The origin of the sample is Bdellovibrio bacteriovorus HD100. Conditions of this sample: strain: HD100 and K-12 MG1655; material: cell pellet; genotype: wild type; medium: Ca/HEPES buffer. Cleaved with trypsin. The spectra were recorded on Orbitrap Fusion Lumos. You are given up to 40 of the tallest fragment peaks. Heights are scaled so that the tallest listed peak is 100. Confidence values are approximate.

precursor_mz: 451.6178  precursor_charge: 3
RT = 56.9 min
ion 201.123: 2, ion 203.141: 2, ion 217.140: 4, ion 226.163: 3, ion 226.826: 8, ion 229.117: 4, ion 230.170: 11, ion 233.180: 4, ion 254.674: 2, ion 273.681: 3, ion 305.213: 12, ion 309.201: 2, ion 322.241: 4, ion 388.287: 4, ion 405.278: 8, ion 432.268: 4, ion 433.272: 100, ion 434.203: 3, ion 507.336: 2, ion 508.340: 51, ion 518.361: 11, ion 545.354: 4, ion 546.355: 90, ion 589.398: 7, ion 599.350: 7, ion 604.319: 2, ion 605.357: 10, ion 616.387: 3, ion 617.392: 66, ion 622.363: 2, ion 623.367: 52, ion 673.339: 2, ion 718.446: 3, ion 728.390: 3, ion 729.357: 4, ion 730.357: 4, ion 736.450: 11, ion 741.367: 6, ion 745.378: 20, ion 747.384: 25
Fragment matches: 201.123 -> LD-CO internal | 226.163 -> y1++ | 229.117 -> LD internal | 254.674 -> y2++ | 305.213 -> cleaved tag | 405.278 -> a1 | 433.272 -> b1 | 508.340 -> y2 | 518.361 -> a2 | 546.355 -> b2 | 589.398 -> a3 | 605.357 -> y3-H2O | 617.392 -> b3 | 623.367 -> y3 | 718.446 -> y4-H2O | 736.450 -> y4
Sequence: (tmtpro)-QLALDGK(tmtpro) (tentative) / (tmtpro)-QLAIDGK(tmtpro) (tentative)
The I/L forms fit the peaks equally well.